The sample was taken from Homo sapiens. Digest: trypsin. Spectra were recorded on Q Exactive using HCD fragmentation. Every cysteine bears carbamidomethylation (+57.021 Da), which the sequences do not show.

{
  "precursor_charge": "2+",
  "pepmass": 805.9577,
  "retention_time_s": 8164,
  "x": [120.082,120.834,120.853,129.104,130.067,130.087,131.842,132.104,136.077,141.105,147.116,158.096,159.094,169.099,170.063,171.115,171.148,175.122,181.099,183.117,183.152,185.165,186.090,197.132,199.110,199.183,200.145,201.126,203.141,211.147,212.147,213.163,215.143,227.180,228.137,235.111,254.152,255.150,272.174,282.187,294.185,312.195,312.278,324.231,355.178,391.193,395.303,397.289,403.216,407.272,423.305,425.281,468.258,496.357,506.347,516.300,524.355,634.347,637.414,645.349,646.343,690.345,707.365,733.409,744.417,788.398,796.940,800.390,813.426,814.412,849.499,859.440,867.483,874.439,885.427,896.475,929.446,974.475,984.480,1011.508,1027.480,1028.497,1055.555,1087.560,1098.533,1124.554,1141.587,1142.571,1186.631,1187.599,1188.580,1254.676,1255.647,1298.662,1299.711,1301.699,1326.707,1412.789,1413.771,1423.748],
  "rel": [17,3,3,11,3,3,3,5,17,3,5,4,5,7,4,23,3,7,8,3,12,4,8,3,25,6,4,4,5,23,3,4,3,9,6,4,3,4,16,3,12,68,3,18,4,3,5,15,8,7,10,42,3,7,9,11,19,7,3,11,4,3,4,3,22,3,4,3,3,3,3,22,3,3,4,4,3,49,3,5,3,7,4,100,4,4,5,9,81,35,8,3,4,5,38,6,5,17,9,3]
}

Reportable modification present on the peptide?
None.

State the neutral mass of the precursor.
It comes to 1609.901 Da, via (m/z − 1.00728) × 2.

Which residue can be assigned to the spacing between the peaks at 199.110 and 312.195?
The peaks are 113.085 apart, matching leucine or isoleucine (L/I) with residue mass 113.084.

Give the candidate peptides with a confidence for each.
* TPLLVLDDVELMPR (confident, 99%)

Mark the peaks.
175.122 = y1, 272.174 = y2, 403.216 = y3, 516.300 = y4, 645.349 = y5, 744.417 = y6, 859.440 = y7, 974.475 = y8, 1087.560 = y9, 1186.631 = y10, 1299.711 = y11, 1412.789 = y12, 199.110 = b2, 312.195 = b3, 425.281 = b4, 524.355 = b5, 867.483 = b8, 158.096 = y1-NH3, 255.150 = y2-NH3, 181.099 = b2-H2O, 294.185 = b3-H2O, 407.272 = b4-H2O, 506.347 = b5-H2O, 171.115 = a2, 496.357 = a5, 796.940 = precursor-H2O++, 183.152 = PL-CO internal, 185.165 = LV-CO internal, 211.147 = PL internal, 213.163 = LV internal, 324.231 = PLL internal